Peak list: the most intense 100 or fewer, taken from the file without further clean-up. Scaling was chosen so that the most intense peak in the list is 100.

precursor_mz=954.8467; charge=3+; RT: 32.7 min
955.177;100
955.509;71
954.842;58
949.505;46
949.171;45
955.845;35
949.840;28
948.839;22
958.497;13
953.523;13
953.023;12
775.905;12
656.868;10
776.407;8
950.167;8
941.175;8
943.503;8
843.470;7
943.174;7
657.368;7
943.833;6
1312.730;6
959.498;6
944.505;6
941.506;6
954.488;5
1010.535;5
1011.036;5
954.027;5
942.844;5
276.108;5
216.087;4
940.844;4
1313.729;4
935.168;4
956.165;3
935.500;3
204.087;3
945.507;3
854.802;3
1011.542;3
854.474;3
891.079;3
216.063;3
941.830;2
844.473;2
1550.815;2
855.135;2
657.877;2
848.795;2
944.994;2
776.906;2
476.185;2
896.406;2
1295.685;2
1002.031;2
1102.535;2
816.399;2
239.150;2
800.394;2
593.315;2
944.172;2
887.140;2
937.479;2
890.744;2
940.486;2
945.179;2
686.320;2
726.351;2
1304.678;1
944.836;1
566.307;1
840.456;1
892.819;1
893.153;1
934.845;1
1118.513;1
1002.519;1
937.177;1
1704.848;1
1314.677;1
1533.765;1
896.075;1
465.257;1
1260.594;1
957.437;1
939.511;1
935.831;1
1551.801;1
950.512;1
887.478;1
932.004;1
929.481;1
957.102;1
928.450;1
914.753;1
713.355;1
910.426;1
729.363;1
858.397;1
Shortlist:
1. VRSLKGSDDIRAHDSPKIRSWRPW	90%
Calculated mass: 2861.5161 Da; Error: +0.7 ppm; Explained intensity: 77%; Backbone bonds with an ion: 4 of 23; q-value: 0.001; Protein: Myofilin (HERILL_LOCUS15006, A0A7R8V4S6); Species: Hermetia illucens; Measured neutral mass: 2861.518 Da; Order not shown by the fragments: V1-D8, I10-D14, S15-K17, I18-W24
Labelled peaks: {"239.150": "b2-NH3+", "656.868": "y10++", "657.368": "y10++ 13C", "713.355": "y5-H2O+", "775.905": "b14++", "776.407": "b14++ 13C", "776.906": "b14++ 13C2", "843.470": "b8+", "844.473": "b8+ 13C", "932.004": "b17++", "940.486": "b9-H2O+", "948.839": "precursor-H2O+++", "949.171": "precursor-NH3+++", "949.505": "precursor-NH3+++ 13C", "949.840": "precursor-NH3+++ 13C2", "950.167": "precursor-NH3+++ 13C3", "953.023": "y15++", "953.523": "y15++ 13C", "954.027": "y15++ 13C2", "954.842": "precursor+++", "955.177": "precursor+++ 13C", "955.509": "precursor+++ 13C2", "955.845": "precursor+++ 13C3", "958.497": "b9+", "959.498": "b9+ 13C", "1002.031": "y16-NH3++", "1010.535": "y16++", "1011.036": "y16++ 13C", "1011.542": "y16++ 13C2", "1312.730": "y10+", "1313.729": "y10+ 13C", "1533.765": "b14-NH3+", "1550.815": "b14+"}

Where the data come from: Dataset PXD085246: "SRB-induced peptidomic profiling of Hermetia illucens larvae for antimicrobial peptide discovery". The sample was taken from Hermetia illucens. Experimental condition: material: whole larvae; time: fifth-instar larvae, 24 h after challenge; treatment: untreated control; extract: 8 M urea lysate, ultrafiltration filtrate (peptides). No digest: the peptides were measured without adding a protease. Measured on Q Exactive HF-X (HCD).